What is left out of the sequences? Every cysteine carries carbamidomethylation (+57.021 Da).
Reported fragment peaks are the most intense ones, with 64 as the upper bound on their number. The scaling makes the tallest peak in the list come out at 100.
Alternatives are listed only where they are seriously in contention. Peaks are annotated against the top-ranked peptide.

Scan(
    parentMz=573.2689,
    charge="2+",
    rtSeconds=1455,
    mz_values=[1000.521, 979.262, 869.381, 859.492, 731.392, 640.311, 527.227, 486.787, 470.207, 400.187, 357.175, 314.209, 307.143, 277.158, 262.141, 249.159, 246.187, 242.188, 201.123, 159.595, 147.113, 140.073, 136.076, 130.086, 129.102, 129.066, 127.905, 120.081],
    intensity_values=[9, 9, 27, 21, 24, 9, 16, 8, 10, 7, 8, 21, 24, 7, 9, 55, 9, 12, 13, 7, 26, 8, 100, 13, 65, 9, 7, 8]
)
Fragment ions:
147.11,y1 +K
307.14,y2 +C
470.21,y3 +Y
527.23,y4 +G
640.31,y5 +L
869.38,y7 +DN
277.16,b2 +YI
129.10,y1-H2O
130.09,y1-NH3
249.16,a2
136.08,Imm-Y
Peptide: YIDNLGYCK
How sure: almost certain
PTMs: only the fixed ones | Chemical formula: C51H76N12O16S | Intensity explained: 65% | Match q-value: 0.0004 | Precursor neutral mass: 1144.523 Da | Residues whose order the peaks leave open: Y1-I2, D3-N4

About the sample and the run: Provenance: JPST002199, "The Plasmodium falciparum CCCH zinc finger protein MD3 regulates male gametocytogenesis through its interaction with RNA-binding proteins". Proteolytic enzyme: trypsin. Fragmentation was carried out by HCD.